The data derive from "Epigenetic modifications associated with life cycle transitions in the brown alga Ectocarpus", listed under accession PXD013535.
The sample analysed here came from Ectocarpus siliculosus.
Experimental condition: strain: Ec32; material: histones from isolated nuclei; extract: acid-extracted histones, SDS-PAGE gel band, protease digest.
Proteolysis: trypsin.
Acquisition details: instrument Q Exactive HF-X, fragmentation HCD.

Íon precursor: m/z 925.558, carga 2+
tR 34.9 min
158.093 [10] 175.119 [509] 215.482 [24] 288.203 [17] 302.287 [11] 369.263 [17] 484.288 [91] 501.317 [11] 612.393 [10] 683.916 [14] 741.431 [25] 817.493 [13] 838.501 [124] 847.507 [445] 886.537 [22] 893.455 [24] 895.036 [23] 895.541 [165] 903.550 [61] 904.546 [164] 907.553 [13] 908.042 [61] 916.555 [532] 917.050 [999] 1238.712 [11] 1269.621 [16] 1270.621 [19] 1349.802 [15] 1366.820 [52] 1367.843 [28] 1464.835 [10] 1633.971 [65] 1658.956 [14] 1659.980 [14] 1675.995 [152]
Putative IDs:
  VLRDNIQGITKPAIRR, 0.90
Modifications: none; Formula: C80H144N28O22; Intensity explained: 68%; Cleavages seen: 4 of 15; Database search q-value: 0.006; Observed mass: 1849.101 Da; Residues the ladder does not order: V1-R3, N5-K11, P12-R15
Peak assignments: y1 at 175.119; y5 at 612.393; y12 at 1366.820; y12^2+ at 683.916; y13^2+ at 741.431; b3 at 369.263; b4 at 484.288; b11 at 1238.712; b15 at 1675.995; b15^2+ at 838.501; y1-17 at 158.093; y12-17 at 1349.802; y13-17 at 1464.835; b15-17 at 1658.956; precursor-18^2+ at 916.555; precursor-17^2+ at 917.050